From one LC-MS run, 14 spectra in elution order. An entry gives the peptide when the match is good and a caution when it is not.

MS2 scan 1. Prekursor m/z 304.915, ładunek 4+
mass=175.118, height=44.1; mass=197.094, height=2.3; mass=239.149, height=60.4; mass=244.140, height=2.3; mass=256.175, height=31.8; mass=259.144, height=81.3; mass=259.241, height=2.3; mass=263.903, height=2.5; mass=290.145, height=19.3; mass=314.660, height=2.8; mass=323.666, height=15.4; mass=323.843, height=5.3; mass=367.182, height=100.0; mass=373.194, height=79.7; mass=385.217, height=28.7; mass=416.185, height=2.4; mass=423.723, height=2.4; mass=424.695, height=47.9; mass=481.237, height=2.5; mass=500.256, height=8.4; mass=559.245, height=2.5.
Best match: VRLN(deam)SEARDR
Match confidence: 99%
Runners-up: none close
PTMs: deamidation on N4; Bond coverage: 8 of 9
Annotated peaks: 175.12 = y1+ | 290.15 = y2+ | 259.14 = y4++ | 323.67 = y5++ | 367.18 = y6++ | 424.70 = y7++ | 481.24 = y8++ | 373.19 = y9+++ | 256.18 = b2+ | 500.26 = y4-NH3+ | 314.66 = y5-H2O++ | 416.19 = y7-NH3++ | 239.15 = b2-NH3+ | 385.22 = internal RLN(deam)

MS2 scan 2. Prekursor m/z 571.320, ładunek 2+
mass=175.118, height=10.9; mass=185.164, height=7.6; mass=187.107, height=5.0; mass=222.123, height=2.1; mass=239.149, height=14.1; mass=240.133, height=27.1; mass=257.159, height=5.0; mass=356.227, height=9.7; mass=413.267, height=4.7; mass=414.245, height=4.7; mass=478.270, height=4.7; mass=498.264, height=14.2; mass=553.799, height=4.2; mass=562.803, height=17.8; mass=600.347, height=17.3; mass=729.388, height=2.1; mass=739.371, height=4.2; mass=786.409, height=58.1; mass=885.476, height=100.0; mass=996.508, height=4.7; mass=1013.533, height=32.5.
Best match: KQVGESVARPA
Match confidence: 99%
Runners-up: none close
PTMs: none; Bond coverage: 7 of 10
Annotated peaks: 187.11 = y2+ | 414.25 = y4+ | 600.35 = y6+ | 729.39 = y7+ | 786.41 = y8+ | 885.48 = y9+ | 1013.53 = y10+ | 257.16 = b2+ | 356.23 = b3+ | 478.27 = b9++ | 996.51 = y10-NH3+ | 498.26 = y10-H2O++ | 239.15 = b2-H2O+ | 240.13 = b2-NH3+ | 562.80 = precursor-NH3++

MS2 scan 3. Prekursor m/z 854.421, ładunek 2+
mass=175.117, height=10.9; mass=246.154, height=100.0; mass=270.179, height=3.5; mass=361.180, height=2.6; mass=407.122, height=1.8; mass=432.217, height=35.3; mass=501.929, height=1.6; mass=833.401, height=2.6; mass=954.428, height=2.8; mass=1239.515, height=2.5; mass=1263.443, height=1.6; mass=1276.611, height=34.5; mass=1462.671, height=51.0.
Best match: VVALSGGYEREDAN(deam)AR
Match confidence: 90%
Runners-up: none close
PTMs: deamidation on N14; Bond coverage: 5 of 15
Annotated peaks: 175.12 = y1+ | 246.15 = y2+ | 361.18 = y3+ | 432.22 = y4+ | 270.18 = b3+ | 1276.61 = b12+ | 1462.67 = b14+

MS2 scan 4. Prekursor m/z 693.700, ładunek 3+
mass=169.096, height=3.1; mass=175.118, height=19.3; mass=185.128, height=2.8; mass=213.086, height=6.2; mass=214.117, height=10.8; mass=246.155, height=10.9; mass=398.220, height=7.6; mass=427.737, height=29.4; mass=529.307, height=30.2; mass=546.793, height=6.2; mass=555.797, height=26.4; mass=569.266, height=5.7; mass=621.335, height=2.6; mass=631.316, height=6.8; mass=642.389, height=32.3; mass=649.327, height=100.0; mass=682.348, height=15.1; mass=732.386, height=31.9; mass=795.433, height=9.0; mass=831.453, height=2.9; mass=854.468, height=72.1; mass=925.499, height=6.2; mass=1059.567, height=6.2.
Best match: PANTNALIASSNAPDIPKER
Match confidence: 90%
Runners-up: none close
PTMs: none; Bond coverage: 9 of 19
Annotated peaks: 175.12 = y1+ | 529.31 = y4+ | 642.39 = y5+ | 854.47 = y7+ | 427.74 = y7++ | 925.50 = y8+ | 169.10 = b2+ | 569.27 = b6+ | 682.35 = b7+ | 795.43 = b8+ | 185.13 = internal AL | 213.09 = internal PD

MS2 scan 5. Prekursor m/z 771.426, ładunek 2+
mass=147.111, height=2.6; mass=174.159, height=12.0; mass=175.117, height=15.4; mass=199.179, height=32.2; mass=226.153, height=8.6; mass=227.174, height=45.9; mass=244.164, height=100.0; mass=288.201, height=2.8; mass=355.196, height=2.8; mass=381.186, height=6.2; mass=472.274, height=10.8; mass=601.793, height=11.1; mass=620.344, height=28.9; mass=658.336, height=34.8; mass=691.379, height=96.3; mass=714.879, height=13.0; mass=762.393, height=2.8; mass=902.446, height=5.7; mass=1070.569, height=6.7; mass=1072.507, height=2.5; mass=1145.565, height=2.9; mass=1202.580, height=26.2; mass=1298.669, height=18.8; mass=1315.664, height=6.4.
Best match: ILIGDKDVTDVQ(deam)PK
Match confidence: 98%
Runners-up: none close
PTMs: deamidation on Q12; Bond coverage: 8 of 13
Annotated peaks: 147.11 = y1+ | 244.16 = y2+ | 472.27 = y4+ | 902.45 = y8+ | 1145.57 = y10+ | 1202.58 = y11+ | 601.79 = y11++ | 1315.66 = y12+ | 658.34 = y12++ | 714.88 = y13++ | 227.17 = b2+ | 1070.57 = b10+ | 1298.67 = b12+ | 226.15 = y2-H2O+ | 355.20 = y3-H2O+ | 199.18 = a2+

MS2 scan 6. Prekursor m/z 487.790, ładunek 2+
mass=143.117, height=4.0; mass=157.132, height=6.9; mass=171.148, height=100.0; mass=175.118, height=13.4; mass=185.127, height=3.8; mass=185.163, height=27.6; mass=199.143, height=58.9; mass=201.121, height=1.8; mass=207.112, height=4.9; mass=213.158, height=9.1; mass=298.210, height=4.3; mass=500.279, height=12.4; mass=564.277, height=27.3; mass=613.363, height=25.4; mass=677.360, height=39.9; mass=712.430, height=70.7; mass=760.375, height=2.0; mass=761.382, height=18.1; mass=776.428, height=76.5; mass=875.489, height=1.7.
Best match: VVVLQ(deam)M(ox)LR
Match confidence: 98%
Runners-up: none close
PTMs: deamidation on Q5 and oxidation on M6; Bond coverage: 5 of 7
Annotated peaks: 175.12 = y1+ | 564.28 = y4+ | 677.36 = y5+ | 776.43 = y6+ | 875.49 = y7+ | 199.14 = b2+ | 298.21 = b3+ | 500.28 = y4-CH4SO+ | 613.36 = y5-CH4SO+ | 712.43 = y6-CH4SO+ | 171.15 = a2+ | 185.16 = internal VL-CO | 213.16 = internal VL

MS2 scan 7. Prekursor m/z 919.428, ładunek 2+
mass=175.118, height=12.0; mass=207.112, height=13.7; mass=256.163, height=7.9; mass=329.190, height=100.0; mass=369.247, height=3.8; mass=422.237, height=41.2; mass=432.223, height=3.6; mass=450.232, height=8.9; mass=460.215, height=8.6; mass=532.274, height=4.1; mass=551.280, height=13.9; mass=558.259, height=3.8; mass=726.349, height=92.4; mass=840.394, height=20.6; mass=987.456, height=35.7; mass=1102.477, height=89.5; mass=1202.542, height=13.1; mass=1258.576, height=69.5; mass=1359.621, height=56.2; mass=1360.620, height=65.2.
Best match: AYGSVTGVDFNPANDGPR as its M+1 isotope
Match confidence: 99%
Runners-up: none close
PTMs: none; Bond coverage: 9 of 17
Annotated peaks: 175.12 = y1+ | 329.19 = y3+ | 558.26 = y5+ | 726.35 = y7+ | 840.39 = y8+ | 987.46 = y9+ | 1102.48 = y10+ | 1258.58 = y12+ | 1359.62 = y13+ | 460.22 = b5-H2O+ | 207.11 = a2+ | 1360.62 = y13+ iso1

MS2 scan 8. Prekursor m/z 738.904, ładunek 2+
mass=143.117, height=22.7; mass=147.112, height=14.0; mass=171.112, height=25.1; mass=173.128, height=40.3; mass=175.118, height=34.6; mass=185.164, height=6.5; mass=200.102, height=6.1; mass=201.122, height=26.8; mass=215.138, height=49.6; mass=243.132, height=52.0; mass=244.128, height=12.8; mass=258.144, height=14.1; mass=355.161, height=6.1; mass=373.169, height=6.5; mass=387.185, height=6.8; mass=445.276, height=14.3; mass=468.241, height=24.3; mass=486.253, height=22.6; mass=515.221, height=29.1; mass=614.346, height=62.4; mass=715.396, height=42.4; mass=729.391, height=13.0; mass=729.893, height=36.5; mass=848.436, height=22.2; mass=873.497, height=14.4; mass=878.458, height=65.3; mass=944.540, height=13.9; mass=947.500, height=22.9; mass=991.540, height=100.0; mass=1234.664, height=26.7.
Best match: IQ(deam)SGVLYTPAEAVK
Match confidence: 98%
Runners-up: none close
PTMs: deamidation on Q2; Bond coverage: 7 of 13
Annotated peaks: 147.11 = y1+ | 614.35 = y6+ | 715.40 = y7+ | 878.46 = y8+ | 991.54 = y9+ | 1234.66 = y12+ | 243.13 = b2+ | 387.19 = b4+ | 486.25 = b5+ | 468.24 = b5-H2O+ | 215.14 = a2+ | 729.89 = precursor-H2O++ | 143.12 = internal AV-CO | 171.11 = internal AV | 244.13 = internal SGV | 373.17 = internal Q(deam)SGV

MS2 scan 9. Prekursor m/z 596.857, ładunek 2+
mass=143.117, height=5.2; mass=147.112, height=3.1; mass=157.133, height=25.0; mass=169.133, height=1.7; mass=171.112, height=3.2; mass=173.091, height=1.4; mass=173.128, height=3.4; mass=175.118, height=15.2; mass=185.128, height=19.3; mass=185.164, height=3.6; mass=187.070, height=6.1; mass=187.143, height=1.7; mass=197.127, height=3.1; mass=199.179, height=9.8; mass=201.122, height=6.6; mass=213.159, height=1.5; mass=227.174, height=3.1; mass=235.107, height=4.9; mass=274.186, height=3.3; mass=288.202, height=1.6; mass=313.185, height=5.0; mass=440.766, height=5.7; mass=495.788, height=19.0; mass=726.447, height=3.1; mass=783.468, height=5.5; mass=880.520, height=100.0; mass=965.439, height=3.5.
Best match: ALQPGQ(deam)PLVIR
Match confidence: 90%
Runners-up: none close
PTMs: deamidation on Q6; Bond coverage: 6 of 10
Annotated peaks: 175.12 = y1+ | 288.20 = y2+ | 726.45 = y6+ | 783.47 = y7+ | 880.52 = y8+ | 440.77 = y8++ | 185.13 = b2+ | 313.19 = b3+ | 157.13 = a2+ | 185.16 = internal LV-CO | 187.07 = internal GQ(deam) | 213.16 = internal LV

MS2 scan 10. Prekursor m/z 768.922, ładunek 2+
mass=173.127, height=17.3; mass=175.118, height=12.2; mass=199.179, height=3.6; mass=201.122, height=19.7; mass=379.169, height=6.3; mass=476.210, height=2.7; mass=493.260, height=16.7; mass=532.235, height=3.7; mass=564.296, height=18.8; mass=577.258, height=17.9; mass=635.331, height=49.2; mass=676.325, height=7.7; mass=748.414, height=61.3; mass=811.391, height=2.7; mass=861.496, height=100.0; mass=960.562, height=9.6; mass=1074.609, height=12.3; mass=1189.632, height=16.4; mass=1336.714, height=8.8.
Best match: VTFN(deam)NVIIAAGSTTK
Match confidence: 95%
Runners-up: none close
PTMs: deamidation on N4; Bond coverage: 9 of 14
Annotated peaks: 493.26 = y5+ | 564.30 = y6+ | 635.33 = y7+ | 748.41 = y8+ | 861.50 = y9+ | 960.56 = y10+ | 1074.61 = y11+ | 1189.63 = y12+ | 201.12 = b2+ | 577.26 = b5+ | 676.33 = b6+ | 173.13 = a2+ | 476.21 = internal FN(deam)NV

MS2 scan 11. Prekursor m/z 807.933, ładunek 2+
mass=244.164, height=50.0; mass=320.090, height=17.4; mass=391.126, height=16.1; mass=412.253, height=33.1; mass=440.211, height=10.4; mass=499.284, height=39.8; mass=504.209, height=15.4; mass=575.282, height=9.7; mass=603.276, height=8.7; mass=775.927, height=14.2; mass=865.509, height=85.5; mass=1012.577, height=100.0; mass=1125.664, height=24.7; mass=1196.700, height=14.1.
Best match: VN(deam)GM(ox)ALFGPVISPAPK
Match confidence: 90%
Runners-up: none close
PTMs: deamidation on N2 and oxidation on M4; Bond coverage: 7 of 15
Annotated peaks: 244.16 = y2+ | 412.25 = y4+ | 499.28 = y5+ | 865.51 = y9+ | 1012.58 = y10+ | 1125.66 = y11+ | 1196.70 = y12+ | 603.28 = b6+ | 575.28 = a6+ | 775.93 = precursor-CH4SO++ | 320.09 = internal N(deam)GM(ox) | 391.13 = internal N(deam)GM(ox)A

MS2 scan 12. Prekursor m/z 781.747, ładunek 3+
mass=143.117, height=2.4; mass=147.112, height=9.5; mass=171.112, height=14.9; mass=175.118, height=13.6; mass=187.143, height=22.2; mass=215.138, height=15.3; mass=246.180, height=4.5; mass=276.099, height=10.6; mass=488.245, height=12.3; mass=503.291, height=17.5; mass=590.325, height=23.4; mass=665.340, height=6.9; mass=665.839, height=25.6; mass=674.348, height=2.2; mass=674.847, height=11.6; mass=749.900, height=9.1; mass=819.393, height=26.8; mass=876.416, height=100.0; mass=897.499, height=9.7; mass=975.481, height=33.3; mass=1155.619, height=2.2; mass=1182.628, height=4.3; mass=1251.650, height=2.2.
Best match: AVAQALTEIN(deam)GISVVGGGDSASAVR
Match confidence: 85%
Runners-up: none close
PTMs: deamidation on N10; Bond coverage: 9 of 24
Annotated peaks: 175.12 = y1+ | 503.29 = y5+ | 590.33 = y6+ | 819.39 = y9+ | 876.42 = y10+ | 975.48 = y11+ | 488.25 = y11++ | 171.11 = b2+ | 897.50 = b9+ | 1182.63 = b12+ | 1251.65 = b13-H2O+ | 143.12 = a2+ | 187.14 = internal LT-CO | 215.14 = internal LT

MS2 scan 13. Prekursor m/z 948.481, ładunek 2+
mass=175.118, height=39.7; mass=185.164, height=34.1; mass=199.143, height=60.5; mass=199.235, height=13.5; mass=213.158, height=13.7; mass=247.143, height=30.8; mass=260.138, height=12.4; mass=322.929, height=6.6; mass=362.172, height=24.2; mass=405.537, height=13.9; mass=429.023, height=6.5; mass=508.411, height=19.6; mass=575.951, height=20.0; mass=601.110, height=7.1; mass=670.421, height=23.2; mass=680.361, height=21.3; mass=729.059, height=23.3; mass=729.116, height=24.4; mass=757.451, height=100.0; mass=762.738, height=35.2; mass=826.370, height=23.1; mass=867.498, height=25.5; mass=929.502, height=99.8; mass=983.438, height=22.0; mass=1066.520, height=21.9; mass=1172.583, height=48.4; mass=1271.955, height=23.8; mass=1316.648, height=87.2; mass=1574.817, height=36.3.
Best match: VVFSFGSN(deam)QGDSPAILTR
Match confidence: 55%
Runners-up: VVFSFGSNQ(deam)GDSPAILTR, probability 30%
Annotated peaks (top candidate): 175.12 = y1+ | 670.42 = y6+ | 757.45 = y7+ | 929.50 = y9+ | 1172.58 = y11+ | 1316.65 = y13+ | 199.14 = b2+ | 247.14 = internal VF

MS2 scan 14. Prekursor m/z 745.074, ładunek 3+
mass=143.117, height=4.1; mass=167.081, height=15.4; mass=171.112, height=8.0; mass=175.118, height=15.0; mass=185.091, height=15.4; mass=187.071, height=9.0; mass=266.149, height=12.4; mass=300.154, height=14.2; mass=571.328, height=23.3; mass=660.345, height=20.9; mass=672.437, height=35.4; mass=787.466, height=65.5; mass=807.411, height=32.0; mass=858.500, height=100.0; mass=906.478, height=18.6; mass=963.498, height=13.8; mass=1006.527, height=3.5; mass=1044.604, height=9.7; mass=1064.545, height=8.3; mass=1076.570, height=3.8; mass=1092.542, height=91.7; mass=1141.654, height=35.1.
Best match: RFQQ(deam)VFVGEPSVADTVAILR
Match confidence: 50%
Runners-up: RFQ(deam)QVFVGEPSVADTVAILR, probability 45%
These differ only in where the modification sits.
Annotated peaks (top candidate): 175.12 = y1+ | 672.44 = y6+ | 787.47 = y7+ | 858.50 = y8+ | 1044.60 = y10+ | 1141.65 = y11+ | 571.33 = y11++ | 660.35 = b5+ | 807.41 = b6+ | 906.48 = b7+ | 963.50 = b8+ | 1092.54 = b9+ | 1064.55 = a9+ | 143.12 = internal VA-CO | 167.08 = internal PS-H2O | 171.11 = internal VA | 185.09 = internal PS | 187.07 = internal GE

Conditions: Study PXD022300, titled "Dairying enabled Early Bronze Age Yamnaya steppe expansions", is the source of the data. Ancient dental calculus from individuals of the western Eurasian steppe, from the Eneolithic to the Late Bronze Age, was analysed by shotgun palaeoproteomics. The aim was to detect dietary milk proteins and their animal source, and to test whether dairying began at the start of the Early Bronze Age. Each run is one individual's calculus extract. The enzyme used for digestion was trypsin. Spectra from Q Exactive HF.